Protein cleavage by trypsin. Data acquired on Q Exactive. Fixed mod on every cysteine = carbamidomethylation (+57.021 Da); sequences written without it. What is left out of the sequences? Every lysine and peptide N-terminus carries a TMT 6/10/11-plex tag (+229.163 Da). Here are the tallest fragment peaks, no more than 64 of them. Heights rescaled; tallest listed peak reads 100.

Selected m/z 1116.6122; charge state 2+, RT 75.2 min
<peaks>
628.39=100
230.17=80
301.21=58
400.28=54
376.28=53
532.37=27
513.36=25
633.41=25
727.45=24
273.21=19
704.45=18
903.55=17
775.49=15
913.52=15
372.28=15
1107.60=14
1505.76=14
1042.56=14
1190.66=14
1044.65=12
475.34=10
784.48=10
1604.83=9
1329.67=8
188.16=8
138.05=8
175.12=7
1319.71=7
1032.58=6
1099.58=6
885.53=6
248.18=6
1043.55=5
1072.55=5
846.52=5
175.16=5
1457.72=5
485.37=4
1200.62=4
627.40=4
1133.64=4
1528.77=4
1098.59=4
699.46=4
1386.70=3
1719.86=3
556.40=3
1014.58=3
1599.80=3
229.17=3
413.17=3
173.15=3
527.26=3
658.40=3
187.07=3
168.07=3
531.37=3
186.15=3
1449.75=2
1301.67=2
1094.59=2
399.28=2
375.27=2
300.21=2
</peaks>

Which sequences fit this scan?
AVLDVGEEGTEGAAATGVK [secure, 99%]

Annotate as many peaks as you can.
187.07  int(GE)
230.17  intact tag
273.21  a1
301.21  b1
372.28  a2
376.28  y1
400.28  b2
475.34  y2
485.37  a3
513.36  b3
532.37  y3
628.39  b4
633.41  y4
699.46  a5
704.45  y5
727.45  b5
775.49  y6
784.48  b6
846.52  y7
885.53  y8-H2O
903.55  y8
913.52  b7
1014.58  y9-H2O
1032.58  y9
1042.56  b8
1099.58  b9
1107.60  precursor-H2O++
1133.64  y10
1190.66  y11
1200.62  b10
1301.67  a11
1319.71  y12
1329.67  b11
1386.70  b12
1457.72  b13
1505.76  y14
1528.77  b14
1599.80  b15
1604.83  y15
1719.86  y16

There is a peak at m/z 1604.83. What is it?
At m/z 1604.83: y15, corresponding to the last 15 residues (VGEEGTEGAAATGVK), charge 1+.

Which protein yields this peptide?
Serpin A3-8 (SERPINA3-8, A6QPQ2), residues 358 to 376.

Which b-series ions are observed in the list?
b1, b2, b3, b4, b5, b6, b7, b8, b9, b10, b11, b12, b13, b14 and b15.

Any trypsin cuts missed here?
No site was missed.